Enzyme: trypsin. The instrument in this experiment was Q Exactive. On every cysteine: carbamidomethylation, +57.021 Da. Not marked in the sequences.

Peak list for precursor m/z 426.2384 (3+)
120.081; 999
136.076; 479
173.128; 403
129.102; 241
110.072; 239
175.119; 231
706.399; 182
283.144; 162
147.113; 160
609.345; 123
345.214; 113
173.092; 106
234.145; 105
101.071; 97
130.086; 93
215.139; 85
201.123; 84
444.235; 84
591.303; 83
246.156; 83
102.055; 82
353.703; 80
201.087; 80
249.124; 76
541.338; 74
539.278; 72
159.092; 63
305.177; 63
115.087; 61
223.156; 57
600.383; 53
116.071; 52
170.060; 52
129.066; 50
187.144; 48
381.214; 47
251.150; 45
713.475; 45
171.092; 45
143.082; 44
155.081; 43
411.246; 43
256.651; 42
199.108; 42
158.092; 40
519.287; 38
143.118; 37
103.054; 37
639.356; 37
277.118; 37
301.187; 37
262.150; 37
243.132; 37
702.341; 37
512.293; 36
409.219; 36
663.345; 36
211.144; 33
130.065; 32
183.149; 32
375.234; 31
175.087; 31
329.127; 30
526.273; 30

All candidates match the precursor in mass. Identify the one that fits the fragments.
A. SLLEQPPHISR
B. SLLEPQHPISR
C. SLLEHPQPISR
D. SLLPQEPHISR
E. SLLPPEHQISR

Pick A, SLLEQPPHISR.

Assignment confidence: 0.99
What each peak is:
- imm. Q, 101.071
- imm. E, 102.055
- imm. H, 110.072
- y1-NH3, 158.092
- a2, 173.128
- y1, 175.119
- b2, 201.123
- y4++, 256.651
- y2, 262.150
- y5++, 305.177
- y6++, 353.703
- y3, 375.234
- y7-NH3++, 409.219
- y4, 512.293
- y5, 609.345
- y6, 706.399